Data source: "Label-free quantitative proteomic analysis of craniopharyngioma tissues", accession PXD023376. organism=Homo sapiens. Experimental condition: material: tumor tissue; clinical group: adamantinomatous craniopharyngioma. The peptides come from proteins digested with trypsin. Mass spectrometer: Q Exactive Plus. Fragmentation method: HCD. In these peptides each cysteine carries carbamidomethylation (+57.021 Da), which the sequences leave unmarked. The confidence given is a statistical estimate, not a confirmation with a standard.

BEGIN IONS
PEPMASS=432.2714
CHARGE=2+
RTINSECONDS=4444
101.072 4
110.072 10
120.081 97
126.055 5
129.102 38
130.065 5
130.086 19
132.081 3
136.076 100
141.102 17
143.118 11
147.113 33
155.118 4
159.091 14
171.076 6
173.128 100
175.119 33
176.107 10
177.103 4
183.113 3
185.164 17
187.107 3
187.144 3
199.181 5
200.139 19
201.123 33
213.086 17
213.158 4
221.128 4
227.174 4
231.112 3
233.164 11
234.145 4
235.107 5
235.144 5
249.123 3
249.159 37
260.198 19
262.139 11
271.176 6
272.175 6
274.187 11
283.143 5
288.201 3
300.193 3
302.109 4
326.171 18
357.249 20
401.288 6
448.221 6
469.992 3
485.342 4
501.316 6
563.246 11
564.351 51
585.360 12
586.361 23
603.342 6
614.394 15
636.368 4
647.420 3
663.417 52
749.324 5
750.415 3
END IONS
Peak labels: y1 at 175.12, y2 at 288.20, y3 at 401.29, y4 at 564.35, y5 at 663.42, b2 at 201.12, b3 at 300.19, y2-NH3 at 271.18, b2-H2O at 183.11, a2 at 173.13, immonium Y at 136.08
Match: SLVYIIR
Probability: 80%
Close rivals: SLVYLIR (20%)
The sequence fits with Ile and with Leu.
Measured neutral mass: 862.528 Da